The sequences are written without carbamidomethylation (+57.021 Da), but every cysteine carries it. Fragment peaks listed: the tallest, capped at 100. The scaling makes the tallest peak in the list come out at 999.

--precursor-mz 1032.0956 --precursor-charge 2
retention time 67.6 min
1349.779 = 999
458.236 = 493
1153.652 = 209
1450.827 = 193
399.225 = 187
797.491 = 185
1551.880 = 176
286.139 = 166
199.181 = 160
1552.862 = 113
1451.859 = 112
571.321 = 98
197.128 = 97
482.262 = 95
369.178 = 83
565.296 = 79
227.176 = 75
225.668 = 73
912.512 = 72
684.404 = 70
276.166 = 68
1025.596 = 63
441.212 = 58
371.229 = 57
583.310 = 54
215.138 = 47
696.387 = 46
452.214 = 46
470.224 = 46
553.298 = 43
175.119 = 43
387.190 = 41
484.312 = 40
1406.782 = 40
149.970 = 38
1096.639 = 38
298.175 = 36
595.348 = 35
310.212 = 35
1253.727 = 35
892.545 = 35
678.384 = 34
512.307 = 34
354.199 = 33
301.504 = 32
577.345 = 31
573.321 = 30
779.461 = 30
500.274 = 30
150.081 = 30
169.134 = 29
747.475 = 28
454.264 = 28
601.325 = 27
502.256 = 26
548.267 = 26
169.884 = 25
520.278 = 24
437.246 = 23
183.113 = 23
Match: LIGDLTTPVGALDLLLPGER (confident, 99%)
PTMs: none; Molecular formula: C93H159N23O29; Precursor mass error: +4.5 ppm; Matched intensity: 73%; Bonds covered: 14 of 19; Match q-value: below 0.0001
Peaks accounted for:
y1 175.12
y4 458.24
y5 571.32
y6 684.40
y7 797.49
y8 912.51
y9 1025.60
y10 1096.64
y11 1153.65
y13 1349.78
y14 1450.83
y15 1551.88
b2 227.18
b4 399.23
b5 512.31
y4-NH3 441.21
b6-H2O 595.35
b7-H2O 696.39
a2 199.18
a4 371.23
a5 484.31
int. PV-CO 169.13
int. PV 197.13
int. LT 215.14
int. IGD 286.14
int. TPV 298.18
int. GDLT 387.19
int. PVGALD 553.30

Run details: Sample species: Streptomyces peucetius subsp. caesius. Digestion: trypsin. These are HCD spectra acquired on Q Exactive HF.